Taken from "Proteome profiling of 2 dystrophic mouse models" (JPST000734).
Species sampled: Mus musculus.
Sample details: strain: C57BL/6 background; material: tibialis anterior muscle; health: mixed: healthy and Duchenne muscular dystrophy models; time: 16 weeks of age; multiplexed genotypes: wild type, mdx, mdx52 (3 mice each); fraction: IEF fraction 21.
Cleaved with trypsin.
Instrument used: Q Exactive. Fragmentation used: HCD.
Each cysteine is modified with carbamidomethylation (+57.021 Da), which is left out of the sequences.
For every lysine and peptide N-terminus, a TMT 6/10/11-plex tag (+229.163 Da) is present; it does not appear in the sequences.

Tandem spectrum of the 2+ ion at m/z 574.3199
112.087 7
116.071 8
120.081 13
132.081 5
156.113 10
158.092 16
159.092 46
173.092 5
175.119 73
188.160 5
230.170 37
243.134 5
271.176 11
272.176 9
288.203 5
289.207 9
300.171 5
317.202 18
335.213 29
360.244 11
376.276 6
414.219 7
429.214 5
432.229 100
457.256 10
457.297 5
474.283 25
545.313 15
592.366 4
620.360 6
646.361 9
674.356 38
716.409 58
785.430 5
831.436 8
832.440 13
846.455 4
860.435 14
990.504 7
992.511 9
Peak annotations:
| m/z | ion |
|---|---|
| 432.229 | b(2) |
| 175.119 | y(1) |
| 716.409 | y(5) |
| 159.092 | imm(W) |
| 674.356 | b(4) |
| 230.170 | cleaved tag |
| 474.283 | y(3) |
| 317.202 | b(1) |
| 158.092 | y(1)-NH3 |
| 545.313 | b(3) |
| 860.435 | b(5) |
| 832.440 | a(5) |
| 271.176 | y(2)-NH3 |
| 457.256 | y(3)-NH3 |
| 272.176 | int(WL-CO) |
| 646.361 | a(4) |
| 289.207 | a(1) |
| 831.436 | y(6) |
| 414.219 | b(2)-H2O |
| 112.087 | imm(R-NH3) |
| 288.203 | y(2) |
| 429.214 | int(LEW) |
| 300.171 | int(WL) |
| 243.134 | int(LE) |
Leading candidate: SDLEWLR
Conf.: confident
Molecular formula: C49[13C]4H83N12[15N]O15
Calculated mass: 1146.6236 Da
Backbone bonds with an ion: 6 of 6
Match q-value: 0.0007
Measured neutral mass: 1146.625 Da
Order not fixed by the main ion series: none